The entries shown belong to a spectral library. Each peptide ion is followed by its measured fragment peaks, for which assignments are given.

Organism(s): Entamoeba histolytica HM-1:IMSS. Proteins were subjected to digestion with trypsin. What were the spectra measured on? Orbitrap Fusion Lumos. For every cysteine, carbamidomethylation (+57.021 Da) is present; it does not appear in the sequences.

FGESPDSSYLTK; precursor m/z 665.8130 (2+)
147.113 213 y1
159.076 44 internal GE-CO
171.077 61
175.119 131
177.102 238 a2
185.092 46 internal SP
187.072 135 internal GE
189.088 45 internal ES-CO
199.071 71 internal ES-H2O
201.124 35
205.097 733 b2
213.087 77 internal PD
215.139 38 internal LT
217.082 150 internal ES
228.134 34
230.059 43
230.082 38
230.150 36 y2-H2O
244.213 285
248.160 196 y2
256.093 73 internal GES-H2O
274.103 272 internal GES
282.109 39 internal SPD-H2O
288.203 62
289.206 70
299.139 72
300.119 89 internal SPD
300.203 83
304.163 34
306.145 64 a3
334.140 288 b3
361.244 115 y3
369.141 46
376.151 60
387.152 63 internal SPDS
393.177 45 a4
403.161 81 b4-H2O
421.173 132 b4
446.724 36 y8-H2O++
455.730 380 y8++
499.247 54 y9++
522.219 38
524.307 59 y4
532.204 76
550.214 63 internal PDSSY
602.327 167
611.342 75 y5
635.304 76
648.281 46
661.323 34
663.298 80 internal PDSSYL
698.372 230 y6
714.379 75
750.331 38
776.351 51
813.400 184 y7
892.438 53 y8-H2O
910.451 999 y8
962.432 71
979.472 41 y9-H2O
997.483 443 y9
1126.524 110 y10
1165.531 60 y11-H2O
1183.546 306 y11
Confidence: 99%